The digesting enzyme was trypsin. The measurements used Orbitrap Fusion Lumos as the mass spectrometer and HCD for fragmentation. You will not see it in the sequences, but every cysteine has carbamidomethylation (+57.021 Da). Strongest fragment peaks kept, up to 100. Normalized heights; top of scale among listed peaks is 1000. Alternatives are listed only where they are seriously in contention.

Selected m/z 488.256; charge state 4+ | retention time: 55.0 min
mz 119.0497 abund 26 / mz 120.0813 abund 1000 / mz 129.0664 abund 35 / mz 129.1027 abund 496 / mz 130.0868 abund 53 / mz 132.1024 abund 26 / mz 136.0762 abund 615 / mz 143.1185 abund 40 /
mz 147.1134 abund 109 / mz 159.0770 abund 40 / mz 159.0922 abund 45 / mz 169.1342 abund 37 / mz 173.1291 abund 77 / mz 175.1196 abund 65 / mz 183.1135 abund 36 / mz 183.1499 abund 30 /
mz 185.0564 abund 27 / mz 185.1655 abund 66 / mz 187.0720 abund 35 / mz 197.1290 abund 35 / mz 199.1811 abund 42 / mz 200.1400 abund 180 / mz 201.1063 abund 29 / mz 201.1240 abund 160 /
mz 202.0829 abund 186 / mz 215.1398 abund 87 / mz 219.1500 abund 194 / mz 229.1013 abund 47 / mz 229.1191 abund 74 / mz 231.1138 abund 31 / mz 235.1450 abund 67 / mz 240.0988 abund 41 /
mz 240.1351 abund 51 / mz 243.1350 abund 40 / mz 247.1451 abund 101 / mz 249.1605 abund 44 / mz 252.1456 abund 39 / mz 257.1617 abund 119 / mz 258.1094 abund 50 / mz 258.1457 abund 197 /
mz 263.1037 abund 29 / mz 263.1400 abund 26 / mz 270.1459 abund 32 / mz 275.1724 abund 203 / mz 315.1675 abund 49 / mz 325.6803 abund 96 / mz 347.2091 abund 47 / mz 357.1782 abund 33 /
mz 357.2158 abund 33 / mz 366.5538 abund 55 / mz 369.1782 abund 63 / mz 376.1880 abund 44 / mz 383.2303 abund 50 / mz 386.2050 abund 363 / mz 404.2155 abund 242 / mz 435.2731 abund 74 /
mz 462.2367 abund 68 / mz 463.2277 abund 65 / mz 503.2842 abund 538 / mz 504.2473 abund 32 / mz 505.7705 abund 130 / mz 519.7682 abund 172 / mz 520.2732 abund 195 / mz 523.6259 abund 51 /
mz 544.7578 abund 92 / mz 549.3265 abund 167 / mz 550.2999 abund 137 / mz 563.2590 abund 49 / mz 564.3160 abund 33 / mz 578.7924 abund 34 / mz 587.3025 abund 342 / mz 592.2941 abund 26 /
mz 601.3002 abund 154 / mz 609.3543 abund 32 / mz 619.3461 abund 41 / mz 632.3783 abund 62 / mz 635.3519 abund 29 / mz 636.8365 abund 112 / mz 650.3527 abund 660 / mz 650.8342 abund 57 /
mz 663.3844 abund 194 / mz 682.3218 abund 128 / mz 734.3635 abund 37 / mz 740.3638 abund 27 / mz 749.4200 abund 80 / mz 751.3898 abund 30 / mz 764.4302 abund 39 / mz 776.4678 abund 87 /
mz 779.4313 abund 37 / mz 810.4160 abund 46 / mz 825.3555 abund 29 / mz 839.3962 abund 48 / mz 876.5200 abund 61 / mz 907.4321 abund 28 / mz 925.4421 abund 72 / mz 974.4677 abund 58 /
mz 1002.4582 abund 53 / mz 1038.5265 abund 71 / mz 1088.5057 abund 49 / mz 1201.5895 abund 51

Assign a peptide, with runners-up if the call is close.
AKFDGYKDIYVFVEQK (prob. 99%)

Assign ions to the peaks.
120.08 → immonium F
129.10 → y1-18
130.09 → y1-17
136.08 → immonium Y
147.11 → y1
183.11 → b2-17
200.14 → b2
201.12 → DI-28 internal
219.15 → VF-28 internal
229.12 → DI internal
235.15 → YV-28 internal
240.10 → EQ-18 internal
247.15 → VF internal
252.15 → y4^2
257.16 → y2-18
258.11 → EQ internal
258.15 → y2-17
263.10 → FD internal
263.14 → YV internal
275.17 → y2
325.68 → y5^2
347.21 → b3
357.18 → VEQ internal
357.22 → KDI internal
376.19 → FVE internal
386.21 → y3-18
404.22 → y3
462.24 → b4
463.23 → b8^2
503.28 → y4
504.25 → FVEQ internal
519.77 → b9^2
520.27 → b9^2 isotope
592.29 → b10-18^2
601.30 → b10^2
650.35 → y5
650.83 → b11^2
682.32 → b6
749.42 → y6
810.42 → b7
907.43 → b8-18
925.44 → b8
1038.53 → b9
1201.59 → b10

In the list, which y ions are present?
y1, y2, y3, y4, y5 and y6.